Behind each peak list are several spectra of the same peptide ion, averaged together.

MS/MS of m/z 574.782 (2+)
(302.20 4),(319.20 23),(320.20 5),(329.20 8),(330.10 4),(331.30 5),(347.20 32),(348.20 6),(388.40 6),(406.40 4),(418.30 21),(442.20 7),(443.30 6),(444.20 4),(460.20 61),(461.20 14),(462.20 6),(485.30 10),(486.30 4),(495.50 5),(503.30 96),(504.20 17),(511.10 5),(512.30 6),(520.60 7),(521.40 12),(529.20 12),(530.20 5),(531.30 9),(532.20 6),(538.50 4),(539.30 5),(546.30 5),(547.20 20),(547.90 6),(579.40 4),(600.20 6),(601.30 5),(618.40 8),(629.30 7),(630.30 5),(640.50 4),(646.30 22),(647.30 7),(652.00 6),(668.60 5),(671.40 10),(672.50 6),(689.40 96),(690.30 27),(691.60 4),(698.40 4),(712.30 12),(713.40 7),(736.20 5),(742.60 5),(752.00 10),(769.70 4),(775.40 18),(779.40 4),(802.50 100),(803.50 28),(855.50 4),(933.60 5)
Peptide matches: {"C[+57.0215]WLWPTTGK": 0.99}
Modified residues: carbamidomethylation on C1
Chemical formula: C54H77N13O13S
Theoretical neutral mass: 1147.5485 Da
Bonds covered: 3 of 8
Taxon: Escherichia coli
Residues whose order the peaks leave open: C1-W2, P5-K9
Peak annotations: 802.50 -> y7, 503.30 -> y5, 689.40 -> y6, 460.20 -> b3, 347.20 -> b2, 803.50 -> y7 M+1, 690.30 -> y6 M+1, 319.20 -> a2, 646.30 -> b4, 504.20 -> y5 M+1, 461.20 -> b3 M+1, 485.30 -> y5-H2O, 671.40 -> y6-H2O, 329.20 -> b2-H2O, 647.30 -> b4 M+1, 442.20 -> b3-H2O

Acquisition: Biological source: Escherichia coli. Fragmentation technique: CID. Fragment masses are of low resolution, good to about 0.5 m/z.